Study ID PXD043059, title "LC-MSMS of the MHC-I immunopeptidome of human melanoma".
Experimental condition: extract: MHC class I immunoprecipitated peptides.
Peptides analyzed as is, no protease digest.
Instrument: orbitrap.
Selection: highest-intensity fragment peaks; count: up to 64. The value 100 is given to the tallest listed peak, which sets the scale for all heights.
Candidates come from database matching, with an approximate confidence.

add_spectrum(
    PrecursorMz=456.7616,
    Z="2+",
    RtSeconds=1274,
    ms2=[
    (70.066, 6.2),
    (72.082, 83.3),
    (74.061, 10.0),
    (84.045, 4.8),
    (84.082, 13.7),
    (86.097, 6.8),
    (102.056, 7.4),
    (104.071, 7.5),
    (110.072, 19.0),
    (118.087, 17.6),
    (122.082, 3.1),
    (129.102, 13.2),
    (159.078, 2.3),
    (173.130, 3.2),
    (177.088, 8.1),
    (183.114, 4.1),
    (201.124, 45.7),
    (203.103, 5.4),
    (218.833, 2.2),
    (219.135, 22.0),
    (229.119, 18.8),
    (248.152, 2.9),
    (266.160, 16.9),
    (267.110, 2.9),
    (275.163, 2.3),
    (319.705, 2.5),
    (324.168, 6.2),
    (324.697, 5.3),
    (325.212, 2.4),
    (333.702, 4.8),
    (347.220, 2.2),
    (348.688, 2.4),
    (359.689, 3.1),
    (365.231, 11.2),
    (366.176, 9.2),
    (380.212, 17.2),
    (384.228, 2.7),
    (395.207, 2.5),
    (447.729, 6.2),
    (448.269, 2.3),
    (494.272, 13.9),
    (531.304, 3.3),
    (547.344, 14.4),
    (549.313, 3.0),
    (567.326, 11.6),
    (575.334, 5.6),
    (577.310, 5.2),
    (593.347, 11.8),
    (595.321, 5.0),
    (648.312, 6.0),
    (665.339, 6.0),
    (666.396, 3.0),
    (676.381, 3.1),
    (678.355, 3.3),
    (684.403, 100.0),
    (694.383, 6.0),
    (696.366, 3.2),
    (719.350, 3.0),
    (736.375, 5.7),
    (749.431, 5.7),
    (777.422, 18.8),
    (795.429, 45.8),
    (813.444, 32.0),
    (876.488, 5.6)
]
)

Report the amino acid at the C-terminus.
Valine (V).

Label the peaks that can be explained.
118.087  y1
219.135  y2
547.344  y5
684.403  y6
813.444  y7
229.119  b2
366.176  b3
494.272  b4
593.347  b5
694.383  b6
795.429  b7
666.396  y6-H2O
333.702  y6-H2O^2+
575.334  b5-H2O
676.381  b6-H2O
777.422  b7-H2O
201.124  a2
203.103  int(TT)
266.160  int(HK)
267.110  int(EH)
365.231  int(HKV)
72.082  V immonium
74.061  T immonium
84.045  E-H2O immonium
84.082  K-NH3 immonium
102.056  E immonium
110.072  H immonium

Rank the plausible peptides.
VEHKVTTV (confident, 99%)

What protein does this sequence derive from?
Mitogen-activated protein kinase kinase kinase 3 (MAP3K3, Q99759), residues 69 to 76.

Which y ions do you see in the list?
y1, y2, y5, y6 and y7.